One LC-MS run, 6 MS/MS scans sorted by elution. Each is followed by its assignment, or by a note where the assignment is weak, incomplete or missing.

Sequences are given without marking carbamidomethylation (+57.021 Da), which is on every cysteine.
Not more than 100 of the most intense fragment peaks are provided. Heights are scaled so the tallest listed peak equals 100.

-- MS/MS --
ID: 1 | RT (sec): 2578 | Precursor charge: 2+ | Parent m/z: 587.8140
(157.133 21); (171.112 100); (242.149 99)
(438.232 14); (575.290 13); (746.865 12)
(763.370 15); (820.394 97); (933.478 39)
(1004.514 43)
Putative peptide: AVAIGTSHGAYK
Reliability: 0.99
Other possibilities: none
PTMs: none | Bond coverage: 6 of 11 | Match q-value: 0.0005 | Neutral mass: 1173.613 Da | Peptide ends: one end was not made by the enzyme
Peak annotations: y4+ 438.232, y5+ 575.290, y7+ 763.370, y8+ 820.394, y9+ 933.478, y10+ 1004.514, b2+ 171.112, b3+ 242.149

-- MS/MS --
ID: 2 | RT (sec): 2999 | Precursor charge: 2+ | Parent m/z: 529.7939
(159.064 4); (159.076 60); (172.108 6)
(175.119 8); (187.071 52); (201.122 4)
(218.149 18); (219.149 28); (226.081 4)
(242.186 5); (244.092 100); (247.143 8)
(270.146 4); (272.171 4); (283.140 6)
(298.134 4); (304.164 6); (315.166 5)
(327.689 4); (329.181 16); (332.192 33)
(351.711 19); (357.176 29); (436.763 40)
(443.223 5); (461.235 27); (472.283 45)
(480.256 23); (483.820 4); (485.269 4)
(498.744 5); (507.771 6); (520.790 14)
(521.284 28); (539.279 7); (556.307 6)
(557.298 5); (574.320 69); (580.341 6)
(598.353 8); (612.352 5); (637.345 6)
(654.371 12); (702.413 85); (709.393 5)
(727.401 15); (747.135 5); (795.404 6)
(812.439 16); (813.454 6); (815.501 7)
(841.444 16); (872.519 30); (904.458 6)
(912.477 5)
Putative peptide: DAGLKLENAK
Reliability: 0.99
Other possibilities: none
PTMs: none | Bond coverage: 9 of 9 | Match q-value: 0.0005 | Neutral mass: 1057.573 Da | Peptide ends: one end was not made by the enzyme
Peak annotations: y2+ 218.149, y3+ 332.192, y4+ 461.235, y5+ 574.320, y6+ 702.413, y6++ 351.711, y7+ 815.501, y8+ 872.519, y8++ 436.763, y9++ 472.283, b2+ 187.071, b3+ 244.092, b4+ 357.176, b5+ 485.269, b6+ 598.353, b7+ 727.401, b8+ 841.444, b9+ 912.477, y2-NH3+ 201.122, y3-NH3+ 315.166, y4-H2O+ 443.223, y5-H2O+ 556.307, y5-NH3+ 557.298, b3-H2O+ 226.081, b6-H2O+ 580.341, b7-H2O+ 709.393, a2+ 159.076, a4+ 329.181, precursor-H2O++ 520.790, precursor-NH3++ 521.284, int(LK) 242.186

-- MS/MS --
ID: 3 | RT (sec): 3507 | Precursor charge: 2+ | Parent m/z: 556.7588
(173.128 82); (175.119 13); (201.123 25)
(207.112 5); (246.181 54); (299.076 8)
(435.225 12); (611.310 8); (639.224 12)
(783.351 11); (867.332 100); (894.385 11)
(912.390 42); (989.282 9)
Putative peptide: TVEGDDIDVK, carrying a sodium ion in place of a proton (+21.982 Da) at an undetermined site
Reliability: 0.90
Other possibilities: none
Neutral mass: 1111.503 Da
Peak annotations: y2+ 246.181, y7+ 783.351, y8+ 912.390, b2+ 201.123, b6+ 639.224, b8+ 867.332, y8-H2O+ 894.385, a2+ 173.128

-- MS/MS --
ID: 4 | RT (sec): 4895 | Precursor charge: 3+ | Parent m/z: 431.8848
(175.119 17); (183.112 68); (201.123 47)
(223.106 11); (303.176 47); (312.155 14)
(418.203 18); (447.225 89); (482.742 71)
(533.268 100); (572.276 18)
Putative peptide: none found
Neutral mass: 1292.633 Da

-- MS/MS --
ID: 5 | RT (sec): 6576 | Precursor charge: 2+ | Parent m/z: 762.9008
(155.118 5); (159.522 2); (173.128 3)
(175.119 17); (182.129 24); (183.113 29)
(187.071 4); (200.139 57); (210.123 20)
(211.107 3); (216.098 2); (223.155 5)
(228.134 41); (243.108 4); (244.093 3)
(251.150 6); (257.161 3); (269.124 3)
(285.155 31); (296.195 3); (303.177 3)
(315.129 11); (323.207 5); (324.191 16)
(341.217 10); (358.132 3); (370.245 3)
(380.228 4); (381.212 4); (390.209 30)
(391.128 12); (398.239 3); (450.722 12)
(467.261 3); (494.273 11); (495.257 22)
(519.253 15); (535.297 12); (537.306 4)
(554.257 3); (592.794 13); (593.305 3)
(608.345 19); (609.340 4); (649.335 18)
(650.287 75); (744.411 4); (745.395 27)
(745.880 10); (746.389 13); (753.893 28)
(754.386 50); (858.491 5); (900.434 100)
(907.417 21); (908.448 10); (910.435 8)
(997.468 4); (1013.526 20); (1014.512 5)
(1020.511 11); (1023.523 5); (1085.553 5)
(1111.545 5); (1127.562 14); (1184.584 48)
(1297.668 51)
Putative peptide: not identified
Neutral mass: 1523.787 Da

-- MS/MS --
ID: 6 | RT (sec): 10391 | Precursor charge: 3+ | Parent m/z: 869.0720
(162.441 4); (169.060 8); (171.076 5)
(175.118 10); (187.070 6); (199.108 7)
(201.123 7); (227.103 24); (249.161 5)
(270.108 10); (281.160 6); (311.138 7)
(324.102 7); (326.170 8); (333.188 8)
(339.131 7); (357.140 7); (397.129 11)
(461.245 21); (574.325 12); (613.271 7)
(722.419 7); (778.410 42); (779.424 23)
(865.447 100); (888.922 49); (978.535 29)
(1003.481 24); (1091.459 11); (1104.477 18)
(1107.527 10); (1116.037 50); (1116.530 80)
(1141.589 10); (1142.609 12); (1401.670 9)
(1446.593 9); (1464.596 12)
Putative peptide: EGTSPEVEPGVTSGDYLSGFIQGTR, carrying a sodium ion in place of a proton (+21.982 Da) at an undetermined site
Reliability: 0.40
Other possibilities: none
Neutral mass: 2604.194 Da
Peak annotations: y1+ 175.118, y3+ 333.188, y4+ 461.245, y5+ 574.325, y7+ 778.410, y8+ 865.447, y9+ 978.535, y10+ 1141.589, y17++ 888.922, y21++ 1116.037, b2+ 187.070, b15+ 1464.596, y21-NH3++ 1107.527, b2-H2O+ 169.060, b3-H2O+ 270.108, b4-H2O+ 357.140, b15-H2O+ 1446.593, int(PE-CO) 199.108, int(VT) 201.123, int(PE) 227.103, int(PEV) 326.170, y21++ isotope 1116.530

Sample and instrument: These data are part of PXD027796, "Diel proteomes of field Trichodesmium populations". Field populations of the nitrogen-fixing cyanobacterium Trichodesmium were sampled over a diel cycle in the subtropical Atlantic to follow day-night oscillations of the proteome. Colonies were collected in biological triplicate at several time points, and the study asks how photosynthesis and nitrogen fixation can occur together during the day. Hand-picked colonies rinsed in filtered seawater, collected on 0.2 µm filters and flash frozen; SDS protein extraction, tube-gel trypsin digestion; 4 h C18 nanoLC gradient on a Q Exactive HF, MS1 m/z 380-1280, data-dependent acquisition. The sample: organism: Trichodesmium; material: colonies of mixed morphology; setting: open ocean surface, subtropical Atlantic; extract: SDS protein extract, tryptic digest. Digested with trypsin. Instrument of acquisition: Q Exactive HF.